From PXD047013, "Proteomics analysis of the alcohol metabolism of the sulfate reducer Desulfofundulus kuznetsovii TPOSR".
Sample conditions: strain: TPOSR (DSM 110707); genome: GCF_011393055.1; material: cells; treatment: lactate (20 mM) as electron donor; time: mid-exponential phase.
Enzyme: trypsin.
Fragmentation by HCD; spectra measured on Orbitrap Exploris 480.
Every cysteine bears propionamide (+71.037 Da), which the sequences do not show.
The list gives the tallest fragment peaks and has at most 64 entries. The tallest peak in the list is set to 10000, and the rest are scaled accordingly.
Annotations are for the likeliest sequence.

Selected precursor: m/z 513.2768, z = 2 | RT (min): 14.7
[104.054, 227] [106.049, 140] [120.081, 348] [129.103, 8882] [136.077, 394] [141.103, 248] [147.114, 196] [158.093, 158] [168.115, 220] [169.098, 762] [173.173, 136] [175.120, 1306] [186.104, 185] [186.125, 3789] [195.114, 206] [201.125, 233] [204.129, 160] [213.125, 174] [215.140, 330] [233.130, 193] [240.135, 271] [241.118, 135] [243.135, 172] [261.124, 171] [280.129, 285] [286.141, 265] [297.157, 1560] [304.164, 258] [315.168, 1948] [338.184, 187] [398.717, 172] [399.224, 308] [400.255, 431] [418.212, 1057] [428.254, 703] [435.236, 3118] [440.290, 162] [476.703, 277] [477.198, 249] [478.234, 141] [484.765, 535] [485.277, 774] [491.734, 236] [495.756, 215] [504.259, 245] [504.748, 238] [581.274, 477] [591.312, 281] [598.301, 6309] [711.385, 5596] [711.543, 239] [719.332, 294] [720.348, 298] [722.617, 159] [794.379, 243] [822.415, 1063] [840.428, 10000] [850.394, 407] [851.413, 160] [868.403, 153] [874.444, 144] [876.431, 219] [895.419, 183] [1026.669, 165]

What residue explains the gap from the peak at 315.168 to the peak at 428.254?
It works out to 113.086, which fits leucine or isoleucine (L/I) (residue mass 113.084).

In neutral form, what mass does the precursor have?
Neutral mass = 2 × (m/z − 1.00728) = 1024.539 Da.

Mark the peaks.
y1	175.120
y2	338.184
y3	435.236
y4	598.301
y5	711.385
y6	840.428
y7 2+	484.765
b2	186.125
b3	315.168
b4	428.254
b5	591.312
y1-NH3	158.093
y3-NH3	418.212
y4-NH3	581.274
y6-H2O	822.415
b2-H2O	168.115
b2-NH3	169.098
b3-H2O	297.157
a4	400.255
int EI-CO	215.140
int YP-CO	233.130
int EI	243.135
int YP	261.124
imm Y	136.077

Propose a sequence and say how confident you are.
GKEIYPYR, confident

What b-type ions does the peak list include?
b2, b3, b4 and b5.

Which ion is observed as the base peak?
What appears at m/z 840.428 is y6, namely the last 6 residues (EIYPYR), charge 1+.

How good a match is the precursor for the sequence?
A theoretical m/z of 513.2744 puts the error at +4.7 ppm.